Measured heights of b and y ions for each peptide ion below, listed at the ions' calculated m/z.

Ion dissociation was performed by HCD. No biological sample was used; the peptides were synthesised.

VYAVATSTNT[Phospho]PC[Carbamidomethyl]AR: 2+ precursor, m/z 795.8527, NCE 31
1328.566  12 <y12>
1257.529  10 <y11>
1158.461  43 <y10>
1087.424  39 <y9>
986.376  24 <y8>
899.344  16 <y7>
798.296  10 <y6>
503.239  100 <y4>
433.245  10 <b4>
334.176  99 <b3>
263.139  69 <b2>
175.119  9 <y1>

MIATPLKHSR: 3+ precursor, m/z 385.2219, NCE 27
909.526  2 <y8>
838.489  3 <y7>
737.442  35 <y6>
640.389  9 <y5>
527.305  20 <y4>
511.809  23 <y9^2+>
455.267  30 <y8^2+>
446.757  12 <b8^2+>
419.748  21 <y7^2+>
399.210  17 <y3>
369.224  100 <y6^2+>
320.698  4 <y5^2+>
264.156  2 <y4^2+>
262.151  4 <y2>
245.132  8 <b2>
200.109  3 <y3^2+>
175.119  7 <y1>

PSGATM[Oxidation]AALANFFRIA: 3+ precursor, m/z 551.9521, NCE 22
1001.472  16 <b11>
951.541  37 <y8>
887.429  20 <b10>
838.457  65 <y7>
816.392  56 <b9>
782.901  6 <b15^2+>
767.420  100 <y6>
726.359  34 <b14^2+>
703.308  87 <b8>
653.377  43 <y5>
632.271  44 <b7>
561.234  13 <b6>
506.309  78 <y4>
476.274  11 <y8^2+>
419.732  9 <y7^2+>
384.214  13 <y6^2+>
359.240  16 <y3>
327.192  10 <y5^2+>
203.139  13 <y2>

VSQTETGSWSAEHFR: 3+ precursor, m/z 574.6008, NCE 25
1306.581  1 <y11>
1177.538  6 <y10>
1076.491  6 <y9>
1019.469  3 <y8>
932.437  6 <y7>
811.863  82 <y14^2+>
768.347  46 <y13^2+>
746.358  19 <y6>
704.318  100 <y12^2+>
659.326  10 <y5>
653.794  32 <y11^2+>
589.273  46 <y10^2+>
588.289  8 <y4>
545.257  3 <b5>
538.749  20 <y9^2+>
510.238  6 <y8^2+>
466.722  5 <y7^2+>
459.246  8 <y3>
416.214  5 <b4>
373.683  5 <y6^2+>
330.167  2 <y5^2+>
322.187  4 <y2>
315.166  3 <b3>
187.108  20 <b2>
175.119  4 <y1>

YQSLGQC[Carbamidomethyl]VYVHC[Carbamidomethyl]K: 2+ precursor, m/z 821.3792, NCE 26
1350.629  100 <y11>
1335.615  13 <b11>
1263.597  22 <y10>
1198.556  6 <b10>
1150.513  68 <y9>
1099.488  3 <b9>
1093.492  14 <y8>
965.433  27 <y7>
936.424  3 <b8>
805.403  8 <y6>
739.848  9 <y12^2+>
706.334  28 <y5>
677.325  4 <b6>
675.818  74 <y11^2+>
632.302  9 <y10^2+>
575.760  8 <y9^2+>
543.271  16 <y4>
492.245  4 <b4>
444.202  34 <y3>
379.161  25 <b3>
307.143  23 <y2>
292.129  57 <b2>
147.113  4 <y1>

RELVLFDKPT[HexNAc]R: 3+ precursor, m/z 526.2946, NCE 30
1079.573  2 <y7>
1001.578  6 <b8>
966.489  10 <y6>
873.483  100 <b7>
819.421  22 <y5>
758.456  21 <b6>
704.394  17 <y4>
611.388  59 <b5>
576.299  84 <y3>
498.303  42 <b4>
483.748  3 <y6^2+>
479.246  2 <y2>
410.214  3 <y5^2+>
399.235  10 <b3>
352.701  14 <y4^2+>
286.151  3 <b2>
175.119  11 <y1>